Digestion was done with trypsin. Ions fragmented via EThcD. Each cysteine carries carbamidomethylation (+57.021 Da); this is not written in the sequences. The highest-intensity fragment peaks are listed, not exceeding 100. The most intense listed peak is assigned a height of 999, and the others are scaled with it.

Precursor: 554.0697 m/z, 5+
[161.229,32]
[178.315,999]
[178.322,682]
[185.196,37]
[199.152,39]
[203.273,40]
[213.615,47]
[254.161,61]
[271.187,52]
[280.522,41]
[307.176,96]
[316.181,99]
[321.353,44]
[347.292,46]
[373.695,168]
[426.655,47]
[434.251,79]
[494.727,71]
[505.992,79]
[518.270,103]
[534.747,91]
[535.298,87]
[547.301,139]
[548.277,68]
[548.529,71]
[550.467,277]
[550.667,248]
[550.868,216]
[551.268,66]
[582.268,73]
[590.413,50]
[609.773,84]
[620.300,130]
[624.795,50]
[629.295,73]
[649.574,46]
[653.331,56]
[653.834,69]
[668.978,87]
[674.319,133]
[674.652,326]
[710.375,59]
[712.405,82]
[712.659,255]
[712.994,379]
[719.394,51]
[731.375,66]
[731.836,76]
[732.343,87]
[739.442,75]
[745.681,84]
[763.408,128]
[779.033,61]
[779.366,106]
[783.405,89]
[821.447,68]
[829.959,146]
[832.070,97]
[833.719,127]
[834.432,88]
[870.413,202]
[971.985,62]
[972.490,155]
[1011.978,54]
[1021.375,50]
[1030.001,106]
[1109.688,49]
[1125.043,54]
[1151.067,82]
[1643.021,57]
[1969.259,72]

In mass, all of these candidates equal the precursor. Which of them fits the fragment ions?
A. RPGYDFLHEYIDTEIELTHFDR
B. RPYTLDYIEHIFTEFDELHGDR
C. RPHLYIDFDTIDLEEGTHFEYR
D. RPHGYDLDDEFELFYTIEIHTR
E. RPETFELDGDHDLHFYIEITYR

(B)
b, y, c and z ions matched: 5 for A, 20 for B, 3 for C, 4 for D and 4 for E.

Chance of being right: 0.99
Peak identities:
b(2): 254.161
c(2): 271.187
b(5)-H2O++: 307.176
b(5)++: 316.181
b(6)++: 373.695
c(3): 434.251
y(8)++: 494.727
b(4): 518.270
c(4): 535.298
prec-H2O^5: 550.467
prec-NH3^5: 550.667
prec-NH3^5 isotope: 550.868
y(14)+++: 582.268
y(10)++: 609.773
c(10)++: 653.331
c(10)++ isotope: 653.834
z(16)+++: 668.978
y(16)+++: 674.319
y(17)+++: 712.659
y(17)+++ isotope: 712.994
z(12)++: 731.836
z(12)++ isotope: 732.343
c(6): 763.408
c(12)++: 783.405
c(20)+++: 832.070
c(21)+++: 870.413
c(15)++: 971.985
b(16)-H2O++: 1011.978